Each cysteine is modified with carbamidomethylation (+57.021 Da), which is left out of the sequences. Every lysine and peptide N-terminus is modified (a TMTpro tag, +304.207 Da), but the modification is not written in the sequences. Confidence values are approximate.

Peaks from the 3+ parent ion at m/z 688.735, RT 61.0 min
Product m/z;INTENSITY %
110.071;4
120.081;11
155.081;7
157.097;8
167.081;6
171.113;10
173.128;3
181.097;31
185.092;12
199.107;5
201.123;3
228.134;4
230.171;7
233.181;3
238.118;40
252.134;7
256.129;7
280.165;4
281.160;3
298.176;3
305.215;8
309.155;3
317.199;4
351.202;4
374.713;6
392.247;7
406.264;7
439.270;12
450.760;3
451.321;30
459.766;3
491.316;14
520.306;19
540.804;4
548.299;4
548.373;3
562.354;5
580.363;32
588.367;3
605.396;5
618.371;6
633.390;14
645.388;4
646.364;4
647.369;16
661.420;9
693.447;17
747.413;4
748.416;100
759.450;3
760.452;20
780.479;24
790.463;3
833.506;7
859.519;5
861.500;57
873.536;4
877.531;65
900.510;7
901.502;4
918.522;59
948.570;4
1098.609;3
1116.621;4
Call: TNLDLGPTAPSLEK
Assignment confidence: very strong
Calculated mass: 2063.1760 Da
Cleavages seen: 12 of 13
Species: Homo sapiens
Measured neutral mass: 2063.183 Da
Interpreted peaks:
* 451.321 = y1
* 580.363 = y2
* 693.447 = y3
* 780.479 = y4
* 877.531 = y5
* 439.270 = y5 2+
* 948.570 = y6
* 406.264 = b1
* 520.306 = b2
* 633.390 = b3
* 748.416 = b4
* 861.500 = b5
* 918.522 = b6
* 1116.621 = b8
* 562.354 = y2-H2O
* 859.519 = y5-H2O
* 900.510 = b6-H2O
* 901.502 = b6-NH3
* 1098.609 = b8-H2O
* 605.396 = a3
* 833.506 = a5
* 155.081 = GP internal
* 157.097 = PS-CO internal
* 167.081 = PS-H2O internal
* 171.113 = LG internal
* 173.128 = SL-CO internal
* 181.097 = PT-H2O internal
* 185.092 = PS internal
* 199.107 = PT internal
* 201.123 = SL internal
* 228.134 = NL internal
* 238.118 = GPT-H2O internal
* 256.129 = GPT internal
* 280.165 = PSL-H2O internal
* 298.176 = PSL internal
* 305.215 = whole tag

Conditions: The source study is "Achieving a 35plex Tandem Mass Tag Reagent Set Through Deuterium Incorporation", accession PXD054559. The sample originates from Homo sapiens. The sample: material: cells. The protein sample was treated with trypsin for digestion. MS/MS fragmentation: HCD.